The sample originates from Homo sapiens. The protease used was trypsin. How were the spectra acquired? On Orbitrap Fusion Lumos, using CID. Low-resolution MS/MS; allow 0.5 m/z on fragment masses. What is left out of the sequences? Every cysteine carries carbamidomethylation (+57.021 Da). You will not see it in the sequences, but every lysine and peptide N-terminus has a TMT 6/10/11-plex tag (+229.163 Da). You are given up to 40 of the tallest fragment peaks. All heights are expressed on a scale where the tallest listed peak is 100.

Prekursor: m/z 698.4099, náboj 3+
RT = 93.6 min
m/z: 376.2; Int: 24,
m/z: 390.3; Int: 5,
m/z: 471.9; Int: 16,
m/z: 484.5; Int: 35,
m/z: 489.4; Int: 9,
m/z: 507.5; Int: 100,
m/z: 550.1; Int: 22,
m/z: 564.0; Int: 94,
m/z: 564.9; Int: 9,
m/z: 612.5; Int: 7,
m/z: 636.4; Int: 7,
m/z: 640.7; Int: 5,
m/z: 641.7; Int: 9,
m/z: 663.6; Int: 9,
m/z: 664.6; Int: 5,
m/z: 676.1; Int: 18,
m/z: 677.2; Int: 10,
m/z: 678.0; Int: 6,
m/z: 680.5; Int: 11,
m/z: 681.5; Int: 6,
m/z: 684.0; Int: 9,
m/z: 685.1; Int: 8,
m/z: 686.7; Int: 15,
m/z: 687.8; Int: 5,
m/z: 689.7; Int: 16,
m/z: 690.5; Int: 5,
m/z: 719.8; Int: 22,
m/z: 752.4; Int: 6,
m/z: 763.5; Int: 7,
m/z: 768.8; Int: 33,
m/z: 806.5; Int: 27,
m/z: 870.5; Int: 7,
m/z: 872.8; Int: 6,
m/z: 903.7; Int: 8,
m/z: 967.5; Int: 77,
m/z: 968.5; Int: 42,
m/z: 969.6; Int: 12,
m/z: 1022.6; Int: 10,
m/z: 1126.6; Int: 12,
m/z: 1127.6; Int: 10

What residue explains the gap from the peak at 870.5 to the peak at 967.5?
Spacing 97.0 -> proline (P), residue mass 97.1.

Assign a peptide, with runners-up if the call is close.
LDHALYALPGPTIVDLR 99%

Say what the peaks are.
390.3  b5++
471.9  b6++
484.5  y9++
507.5  b7++
564.0  b8++
612.5  b9++
640.7  b10++
680.5  b11-H2O++
689.7  b11++
870.5  y8
903.7  b15++
967.5  y9
968.5  y9 iso1
1126.6  b8
1127.6  b8 iso1